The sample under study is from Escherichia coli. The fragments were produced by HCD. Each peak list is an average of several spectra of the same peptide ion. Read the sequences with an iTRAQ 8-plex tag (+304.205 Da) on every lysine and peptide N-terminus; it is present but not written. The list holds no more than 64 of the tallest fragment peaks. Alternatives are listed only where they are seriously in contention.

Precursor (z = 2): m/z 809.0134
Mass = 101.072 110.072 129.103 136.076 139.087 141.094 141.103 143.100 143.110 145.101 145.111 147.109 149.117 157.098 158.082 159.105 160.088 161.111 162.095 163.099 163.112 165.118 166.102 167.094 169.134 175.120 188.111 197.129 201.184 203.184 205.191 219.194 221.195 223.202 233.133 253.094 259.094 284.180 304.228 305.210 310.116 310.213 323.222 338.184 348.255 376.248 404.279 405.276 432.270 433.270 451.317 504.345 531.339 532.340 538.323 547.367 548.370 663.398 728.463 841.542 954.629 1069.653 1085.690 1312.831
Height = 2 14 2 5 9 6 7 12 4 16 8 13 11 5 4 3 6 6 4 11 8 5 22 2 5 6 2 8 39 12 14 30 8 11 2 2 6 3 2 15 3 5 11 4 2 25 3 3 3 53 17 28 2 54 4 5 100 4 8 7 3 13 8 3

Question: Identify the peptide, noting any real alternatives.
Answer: AGVPVLIDPK
ID confidence: near certain
Alternative assignments: none found

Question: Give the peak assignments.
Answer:
548.370  y2
532.340  b3
433.270  b2
504.345  a3
376.248  b1
451.317  y1
305.210  intact tag
1069.653  b8
1085.690  y7
197.129  VP internal
728.463  b5
841.542  b6
157.098  GV internal
169.134  VP-CO internal
310.213  PVL internal
538.323  PVLID internal
663.398  y3
405.276  a2
954.629  b7
348.255  a1
129.103  GV-CO internal
531.339  y2-NH3

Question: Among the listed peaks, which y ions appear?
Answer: y1, y2, y3 and y7.

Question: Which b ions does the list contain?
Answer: b1, b2, b3, b5, b6, b7 and b8.